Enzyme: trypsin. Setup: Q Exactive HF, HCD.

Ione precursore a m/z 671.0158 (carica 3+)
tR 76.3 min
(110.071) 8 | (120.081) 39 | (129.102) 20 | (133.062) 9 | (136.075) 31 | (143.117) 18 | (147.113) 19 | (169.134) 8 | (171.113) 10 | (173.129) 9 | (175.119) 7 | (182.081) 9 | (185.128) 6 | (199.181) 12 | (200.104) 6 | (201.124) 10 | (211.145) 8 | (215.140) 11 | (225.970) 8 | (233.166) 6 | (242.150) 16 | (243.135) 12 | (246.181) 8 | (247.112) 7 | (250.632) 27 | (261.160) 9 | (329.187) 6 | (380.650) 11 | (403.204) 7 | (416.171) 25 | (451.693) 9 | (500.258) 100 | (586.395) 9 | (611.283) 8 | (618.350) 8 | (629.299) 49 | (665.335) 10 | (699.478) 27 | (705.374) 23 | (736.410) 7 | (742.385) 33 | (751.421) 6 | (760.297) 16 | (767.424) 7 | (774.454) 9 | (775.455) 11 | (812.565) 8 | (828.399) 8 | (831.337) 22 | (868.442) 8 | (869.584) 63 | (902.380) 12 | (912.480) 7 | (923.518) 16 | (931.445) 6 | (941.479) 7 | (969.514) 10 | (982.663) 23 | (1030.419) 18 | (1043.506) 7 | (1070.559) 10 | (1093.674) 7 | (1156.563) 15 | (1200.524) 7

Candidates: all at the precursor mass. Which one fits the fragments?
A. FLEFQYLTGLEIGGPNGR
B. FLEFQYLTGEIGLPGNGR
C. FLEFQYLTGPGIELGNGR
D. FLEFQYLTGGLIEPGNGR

FLEFQYLTGGLIEPGNGR, listed as D.

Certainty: firm, 99%
Annotated peaks: {"y1": 175.119, "y4": 403.204, "y5": 500.258, "y5 2+": 250.632, "y6": 629.299, "y7": 742.385, "y9": 912.480, "y10": 969.514, "y11": 1070.559, "b2": 261.160, "b5": 665.335, "b6": 828.399, "b7": 941.479, "b10": 1156.563, "y6-H2O": 611.283, "a2": 233.166, "imm(F)": 120.081, "imm(Y)": 136.075}
Apparently also in the isolation window: LQDDC[+57.0215]QAAQLGILQLVVK/3 at m/z 671.37, with y1 147.113, b2 242.150, y2 246.181, y5 586.395, y6 699.478, b6 760.297, y7 812.565, y8 869.584, y9 982.663, b9 1030.419, b11 1200.524